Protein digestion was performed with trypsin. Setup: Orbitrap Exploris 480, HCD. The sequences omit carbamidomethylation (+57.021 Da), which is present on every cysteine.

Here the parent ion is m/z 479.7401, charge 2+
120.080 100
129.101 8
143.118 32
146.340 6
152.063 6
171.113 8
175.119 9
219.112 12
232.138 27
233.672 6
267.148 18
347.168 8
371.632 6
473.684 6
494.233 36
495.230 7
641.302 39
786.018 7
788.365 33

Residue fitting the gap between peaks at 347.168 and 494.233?
The residue mass of phenylalanine (F) is 147.068, which matches the gap of 147.065.

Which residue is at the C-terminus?
R (arginine).

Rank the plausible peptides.
GLFFFDGR - 0.90

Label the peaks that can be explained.
175.119 y1, 232.138 y2, 347.168 y3, 494.233 y4, 641.302 y5, 788.365 y6, 171.113 b2, 143.118 a2, 120.080 imm(F)